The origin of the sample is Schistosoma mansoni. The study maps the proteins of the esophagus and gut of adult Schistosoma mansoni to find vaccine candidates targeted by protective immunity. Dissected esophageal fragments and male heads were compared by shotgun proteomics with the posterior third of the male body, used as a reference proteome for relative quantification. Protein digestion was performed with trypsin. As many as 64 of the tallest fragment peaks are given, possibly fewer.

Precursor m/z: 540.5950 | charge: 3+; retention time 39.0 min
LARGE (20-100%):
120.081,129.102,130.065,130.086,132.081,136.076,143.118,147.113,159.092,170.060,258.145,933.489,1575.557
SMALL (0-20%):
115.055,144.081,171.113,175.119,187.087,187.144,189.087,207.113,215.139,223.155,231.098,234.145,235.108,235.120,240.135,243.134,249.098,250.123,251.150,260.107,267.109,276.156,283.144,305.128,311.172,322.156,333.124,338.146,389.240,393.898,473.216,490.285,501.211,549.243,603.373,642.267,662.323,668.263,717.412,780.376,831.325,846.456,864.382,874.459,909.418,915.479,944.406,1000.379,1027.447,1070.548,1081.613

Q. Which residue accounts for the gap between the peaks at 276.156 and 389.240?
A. The spacing of 113.084 matches leucine or isoleucine (L/I), whose residue mass is 113.084.

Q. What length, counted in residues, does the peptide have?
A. A total of 13 residues.

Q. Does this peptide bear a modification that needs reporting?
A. No, there is none to report.

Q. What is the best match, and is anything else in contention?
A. WYAEHSENLTLEK
Confidence: 99%

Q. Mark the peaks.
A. 147.113 = y1, 276.156 = y2, 389.240 = y3, 490.285 = y4, 603.373 = y5, 717.412 = y6, 846.456 = y7, 933.489 = y8, 1070.548 = y9, 129.102 = y1-H2O, 130.086 = y1-NH3, 258.145 = y2-H2O, 915.479 = y8-H2O, 1000.379 = b8-NH3, 322.156 = a2, 338.146 = AEH internal, 501.211 = YAEH internal, 136.076 = immonium Y, 159.092 = immonium W

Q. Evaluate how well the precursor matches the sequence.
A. By calculation the m/z is 540.5949, which means an error of +0.3 ppm.

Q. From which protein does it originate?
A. NADH dehydrogenase [ubiquinone] 1 alpha subcomplex subunit 12 (G4LYT5), residues 103 to 115.

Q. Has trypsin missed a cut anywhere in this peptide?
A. None present.

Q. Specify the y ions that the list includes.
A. y1, y2, y3, y4, y5, y6, y7, y8 and y9.